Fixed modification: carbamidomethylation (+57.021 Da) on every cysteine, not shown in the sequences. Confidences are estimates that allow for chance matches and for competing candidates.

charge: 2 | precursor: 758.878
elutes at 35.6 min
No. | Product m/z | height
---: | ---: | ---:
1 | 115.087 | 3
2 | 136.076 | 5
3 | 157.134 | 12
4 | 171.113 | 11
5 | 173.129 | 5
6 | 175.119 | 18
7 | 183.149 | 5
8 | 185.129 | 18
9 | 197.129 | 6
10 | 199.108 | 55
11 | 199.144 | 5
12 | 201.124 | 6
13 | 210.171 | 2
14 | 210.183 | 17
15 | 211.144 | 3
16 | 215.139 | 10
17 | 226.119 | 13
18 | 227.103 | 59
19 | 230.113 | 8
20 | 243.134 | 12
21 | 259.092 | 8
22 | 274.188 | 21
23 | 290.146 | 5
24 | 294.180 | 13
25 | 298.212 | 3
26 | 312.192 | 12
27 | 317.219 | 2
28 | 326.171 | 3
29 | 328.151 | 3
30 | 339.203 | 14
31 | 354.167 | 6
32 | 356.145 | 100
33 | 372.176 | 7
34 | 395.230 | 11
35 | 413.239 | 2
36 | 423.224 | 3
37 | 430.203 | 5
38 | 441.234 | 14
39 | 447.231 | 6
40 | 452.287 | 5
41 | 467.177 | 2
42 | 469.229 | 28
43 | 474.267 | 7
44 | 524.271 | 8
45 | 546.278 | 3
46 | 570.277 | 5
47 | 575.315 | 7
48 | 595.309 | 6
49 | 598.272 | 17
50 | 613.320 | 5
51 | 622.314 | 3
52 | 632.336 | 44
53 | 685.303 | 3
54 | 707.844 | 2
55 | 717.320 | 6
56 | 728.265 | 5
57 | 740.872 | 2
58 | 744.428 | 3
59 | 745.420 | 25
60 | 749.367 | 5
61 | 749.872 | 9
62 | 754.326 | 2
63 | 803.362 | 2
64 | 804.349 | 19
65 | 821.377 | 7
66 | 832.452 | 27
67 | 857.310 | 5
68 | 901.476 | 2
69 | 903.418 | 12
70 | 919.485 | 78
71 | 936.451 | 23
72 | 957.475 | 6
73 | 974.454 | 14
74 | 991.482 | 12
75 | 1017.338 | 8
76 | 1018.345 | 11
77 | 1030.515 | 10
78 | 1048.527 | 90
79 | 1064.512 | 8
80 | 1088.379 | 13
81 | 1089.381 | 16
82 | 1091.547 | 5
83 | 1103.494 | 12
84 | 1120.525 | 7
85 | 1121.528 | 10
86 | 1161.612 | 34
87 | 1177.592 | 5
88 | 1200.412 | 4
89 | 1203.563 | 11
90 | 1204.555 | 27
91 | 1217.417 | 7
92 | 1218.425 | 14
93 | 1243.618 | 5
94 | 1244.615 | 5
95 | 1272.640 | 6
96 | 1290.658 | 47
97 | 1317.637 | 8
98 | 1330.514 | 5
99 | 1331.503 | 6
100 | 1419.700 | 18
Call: PEEIESSLGTAEVR
Estimated probability: 99%
PTMs: none
Formula: C63H105N17O26
Explained intensity: 61%
Bond coverage: 12 of 13
Taxon: Synechocystis sp.
Neutral mass: 1515.741 Da
Peak annotations:
  171.113 int(LG)
  173.129 int(SL-CO)
  175.119 y1+
  199.108 a2+
  201.124 int(SL)
  215.139 int(EI-CO)
  227.103 b2+
  230.113 int(GTA)
  243.134 int(EI)
  259.092 int(EE)
  274.188 y2+
  328.151 a3+
  354.167 int(EEI-H2O)
  356.145 b3+
  372.176 int(EEI)
  441.234 a4+
  469.229 b4+
  474.267 y4+
  570.277 a5+
  575.315 y5+
  598.272 b5+
  632.336 y6+
  685.303 b6+
  745.420 y7+
  749.872 prec-H2O++
  754.326 b7-H2O+
  832.452 y8+
  901.476 y9-H2O+
  919.485 y9+
  1030.515 y10-H2O+
  1048.527 y10+
  1161.612 y11+
  1272.640 y12-H2O+
  1290.658 y12+
  1419.700 y13+

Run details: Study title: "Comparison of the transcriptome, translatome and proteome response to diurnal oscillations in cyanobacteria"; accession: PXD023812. The sample originates from Synechocystis sp. PCC 6803 substr. GT-I. The sample: strain: PCC 6803 substrain GT-I; material: cells; medium: BG-11; setting: turbidostat photobioreactor, artificial day-night light regime, 7% CO2. Enzymatic digestion was performed using trypsin. These are HCD spectra acquired on Q Exactive HF.